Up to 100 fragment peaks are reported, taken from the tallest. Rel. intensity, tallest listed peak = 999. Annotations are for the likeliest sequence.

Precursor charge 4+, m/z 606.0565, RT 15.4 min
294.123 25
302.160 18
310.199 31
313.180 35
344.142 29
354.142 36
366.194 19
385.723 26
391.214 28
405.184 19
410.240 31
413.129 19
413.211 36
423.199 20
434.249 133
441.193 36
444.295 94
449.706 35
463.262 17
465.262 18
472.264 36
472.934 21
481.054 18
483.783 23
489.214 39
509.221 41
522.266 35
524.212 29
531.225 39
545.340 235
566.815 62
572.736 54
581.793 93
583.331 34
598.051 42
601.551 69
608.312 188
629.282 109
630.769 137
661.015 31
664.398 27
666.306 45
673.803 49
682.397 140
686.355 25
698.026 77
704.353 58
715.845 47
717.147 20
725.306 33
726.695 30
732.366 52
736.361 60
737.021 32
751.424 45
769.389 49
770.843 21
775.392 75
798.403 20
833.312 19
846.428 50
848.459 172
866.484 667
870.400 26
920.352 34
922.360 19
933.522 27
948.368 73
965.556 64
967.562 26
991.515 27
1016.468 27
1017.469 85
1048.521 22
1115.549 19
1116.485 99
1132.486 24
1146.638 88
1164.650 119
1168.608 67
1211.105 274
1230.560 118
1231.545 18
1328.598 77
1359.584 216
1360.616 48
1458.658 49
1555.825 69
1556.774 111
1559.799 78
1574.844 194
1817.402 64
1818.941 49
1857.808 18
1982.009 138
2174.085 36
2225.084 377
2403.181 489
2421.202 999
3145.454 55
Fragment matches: 444.295 (y_4), 545.340 (y_5 +T), 682.397 (y_6 +H), 866.484 (y_8 +PS), 965.556 (y_9 +V), 1164.650 (y_11 +AQ), 472.264 (y_13^3 +HL), 1574.844 (y_14 +C(+57.02)), 661.015 (y_17^3 +YKD), 2225.084 (y_19 +DE), 775.392 (y_20^3 +V), 581.793 (y_20^4), 441.193 (b_4), 732.366 (b_6 +YK), 572.736 (b_9^2 +DC(+57.02)H), 629.282 (b_10^2 +L), 1328.598 (b_11 +A), 870.400 (b_15^2), 664.398 (y_6-H2O), 751.424 (y_7-H2O), 848.459 (y_8-H2O), 1146.638 (y_11-H2O), 1115.549 (b_20-NH3^2), 601.551 (precursor-H2O^4), 1211.105 (precursor^2), 2421.202 (precursor), 423.199 (int(PSHT)), 522.266 (int(PSHTV))
First choice: PVDEYKDC(+57.02)HLAQVPSHTVVAR
Match probability: 99%
Molecular formula: C105H165N31O33S; Precursor error: +2.6 ppm; Backbone bonds with an ion: 14 of 20; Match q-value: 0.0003; Neutral mass: 2420.197 Da; Order not shown by the fragments: D3-E4, Y5-K6, P14-S15, V18-R21

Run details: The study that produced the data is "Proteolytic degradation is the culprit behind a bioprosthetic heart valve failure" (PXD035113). The sample originates from Homo sapiens. Digestion: trypsin. Instrument of acquisition: maXis.